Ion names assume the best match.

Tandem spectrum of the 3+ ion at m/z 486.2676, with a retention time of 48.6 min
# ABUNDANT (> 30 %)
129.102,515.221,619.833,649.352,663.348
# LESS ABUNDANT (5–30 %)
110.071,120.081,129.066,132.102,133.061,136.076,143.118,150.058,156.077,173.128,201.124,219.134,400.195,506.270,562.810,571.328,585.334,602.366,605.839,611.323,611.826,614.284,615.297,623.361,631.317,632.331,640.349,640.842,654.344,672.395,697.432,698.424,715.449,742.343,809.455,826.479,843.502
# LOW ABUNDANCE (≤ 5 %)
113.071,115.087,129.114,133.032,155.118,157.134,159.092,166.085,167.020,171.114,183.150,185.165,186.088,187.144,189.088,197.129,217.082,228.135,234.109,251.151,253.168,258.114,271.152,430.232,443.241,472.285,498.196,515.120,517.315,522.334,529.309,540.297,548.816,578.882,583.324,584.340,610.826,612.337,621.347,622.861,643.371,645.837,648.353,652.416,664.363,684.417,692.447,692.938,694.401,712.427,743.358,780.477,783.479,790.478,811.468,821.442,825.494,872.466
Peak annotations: 129.114 = a1 | 132.102 = y1 | 201.124 = y2-18 | 219.134 = y2 | 228.135 = int VQ | 258.114 = b4^2 | 271.152 = b2 | 400.195 = b3 | 498.196 = b4-17 | 506.270 = b8^2 | 515.221 = b4 | 529.309 = y9^2 | 562.810 = b9^2 | 585.334 = y5-17 | 602.366 = y5 | 610.826 = b10-18^2 | 611.323 = b10-17^2 | 611.826 = b10-17^2 13C | 614.284 = b5 | 619.833 = b10^2 | 654.344 = b11-18^2 | 663.348 = b11^2 | 697.432 = y6-18 | 698.424 = y6-17 | 715.449 = y6 | 742.343 = b6 | 825.494 = y7-18 | 826.479 = y7-17 | 843.502 = y7
Sequences that fit: {"RNEDVQLRLNSI": "99%"}
Monoisotopic mass: 1455.7794 Da; Precursor error: +1.1 ppm; Intensity explained: 48%; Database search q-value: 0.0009

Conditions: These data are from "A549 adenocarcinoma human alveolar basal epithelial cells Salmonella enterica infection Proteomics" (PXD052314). Species in the dataset: Escherichia coli and Homo sapiens. Recorded for this sample: strain: A549; material: cells. Which protease was used? None; the peptides were measured undigested. Spectra were acquired by HCD fragmentation; the instrument was Orbitrap Exploris 480.